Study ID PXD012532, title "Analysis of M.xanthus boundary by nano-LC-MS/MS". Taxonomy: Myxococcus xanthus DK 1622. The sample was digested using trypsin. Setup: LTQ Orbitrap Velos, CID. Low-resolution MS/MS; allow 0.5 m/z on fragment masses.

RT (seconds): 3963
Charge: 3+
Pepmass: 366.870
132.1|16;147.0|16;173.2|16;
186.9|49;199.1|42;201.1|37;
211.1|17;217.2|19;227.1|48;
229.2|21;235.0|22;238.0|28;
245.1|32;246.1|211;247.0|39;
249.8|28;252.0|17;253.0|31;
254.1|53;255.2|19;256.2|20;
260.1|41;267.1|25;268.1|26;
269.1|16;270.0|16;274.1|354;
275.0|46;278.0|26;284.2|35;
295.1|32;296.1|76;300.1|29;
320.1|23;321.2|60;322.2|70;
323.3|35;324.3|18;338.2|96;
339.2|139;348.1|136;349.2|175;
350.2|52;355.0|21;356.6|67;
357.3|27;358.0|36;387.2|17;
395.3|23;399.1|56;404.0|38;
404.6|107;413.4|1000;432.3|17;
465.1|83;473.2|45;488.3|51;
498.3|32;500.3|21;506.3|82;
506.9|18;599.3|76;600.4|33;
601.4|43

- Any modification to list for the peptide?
  Nope.

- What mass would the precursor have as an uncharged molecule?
  With 1.00728 as the proton mass, (m/z − 1.00728) × 3 = 1097.588 Da.

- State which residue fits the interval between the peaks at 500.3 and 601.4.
  The interval measures 101.1 and matches threonine (T), residue mass 101.0.

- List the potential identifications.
    SWLLTVDHK: 0.99

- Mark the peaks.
  246.1 a2; 274.1 b2; 284.2 y2; 338.2 y8+++; 348.1 y6-NH3++ or y6-H2O++; 399.1 y3; 404.6 y7-H2O++ or y7-NH3++; 413.4 y7++; 498.3 y4; 500.3 b4; 506.3 y8++; 599.3 y5; 600.4 y5 iso1; 601.4 b5

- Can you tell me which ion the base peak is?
  The ion y7++ accounts for m/z 413.4: the last 7 residues (LLTVDHK), charge 2+.

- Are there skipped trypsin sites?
  No site was missed.